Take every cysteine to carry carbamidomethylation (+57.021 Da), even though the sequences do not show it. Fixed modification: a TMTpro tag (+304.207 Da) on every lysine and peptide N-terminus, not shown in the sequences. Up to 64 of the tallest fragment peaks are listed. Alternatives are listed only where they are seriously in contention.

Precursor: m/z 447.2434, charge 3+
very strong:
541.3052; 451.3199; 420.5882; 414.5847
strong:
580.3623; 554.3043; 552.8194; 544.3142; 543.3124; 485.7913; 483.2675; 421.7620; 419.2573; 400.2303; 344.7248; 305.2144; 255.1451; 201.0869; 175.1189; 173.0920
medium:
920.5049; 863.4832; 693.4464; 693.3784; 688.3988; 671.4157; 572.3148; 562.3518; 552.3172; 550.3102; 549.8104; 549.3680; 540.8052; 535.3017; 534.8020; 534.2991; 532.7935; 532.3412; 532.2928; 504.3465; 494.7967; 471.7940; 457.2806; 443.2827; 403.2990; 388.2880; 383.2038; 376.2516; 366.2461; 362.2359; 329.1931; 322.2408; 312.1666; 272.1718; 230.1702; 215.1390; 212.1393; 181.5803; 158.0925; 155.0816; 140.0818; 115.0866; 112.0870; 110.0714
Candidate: GGLRAT[+79.9663]AGPR
Reliability: 0.99
Modified residues: phosphorylation on T6
Elemental formula: C47[13C]7H96N17[15N]2O18P
Neutral mass: 1338.708 Da
Explained peaks: y1 +R (175.1189) | y2 +P (272.1718) | y3 +G (329.1931) | y4 +A (400.2303) | b1 +G (362.2359) | b2 +G (419.2573) | b3 +L (532.3412) | b4++ +R (344.7248) | y1-NH3 (158.0925) | y2-NH3 (255.1451) | y3-NH3 (312.1666) | y4-NH3 (383.2038) | y5-H3PO4 (483.2675) | y6-H3PO4 (554.3043) | b4-NH3 (671.4157) | b6-H3PO4++ (421.7620) | b7-H3PO4++ (457.2806) | b8-H3PO4++ (485.7913) | a3 (504.3465) | precursor-H3PO4+++ (414.5847) | int(GP) (155.0816) | immonium R-NH3 (112.0870) | intact tag (305.2144)

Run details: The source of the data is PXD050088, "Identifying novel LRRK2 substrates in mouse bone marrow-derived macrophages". Sampled organism(s): Mus musculus. Cleaved with trypsin. Instrument: Orbitrap Eclipse (fragmentation by HCD).